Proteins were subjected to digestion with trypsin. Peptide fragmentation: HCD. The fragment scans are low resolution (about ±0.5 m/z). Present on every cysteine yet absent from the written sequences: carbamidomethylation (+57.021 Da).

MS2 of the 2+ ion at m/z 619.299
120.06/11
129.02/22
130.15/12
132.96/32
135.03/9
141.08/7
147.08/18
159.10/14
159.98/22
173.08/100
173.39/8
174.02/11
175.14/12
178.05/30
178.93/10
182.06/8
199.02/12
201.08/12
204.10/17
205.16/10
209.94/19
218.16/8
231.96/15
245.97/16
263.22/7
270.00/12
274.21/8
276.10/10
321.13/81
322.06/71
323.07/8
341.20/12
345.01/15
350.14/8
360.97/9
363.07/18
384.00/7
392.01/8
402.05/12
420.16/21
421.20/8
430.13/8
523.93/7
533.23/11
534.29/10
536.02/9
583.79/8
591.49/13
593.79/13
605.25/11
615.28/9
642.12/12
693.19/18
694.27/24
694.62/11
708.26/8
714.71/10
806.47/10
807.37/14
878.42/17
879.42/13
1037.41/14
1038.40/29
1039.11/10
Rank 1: SLCALCIGSEK
Match confidence: high
Could also be: n/a
Formula: C50H88N14O18S2; Cleavages seen: 9 of 10; Cleavage: one end was not made by the enzyme; Order taken from the database: S1-L2
Annotated peaks:
mz,ion
129.02,y1-H2O
147.08,y1
173.08,a2
201.08,b2
276.10,y2
360.97,b3
363.07,y3
420.16,y4
421.20,y4 isotope
533.23,y5
693.19,y6
806.47,y7
1037.41,y9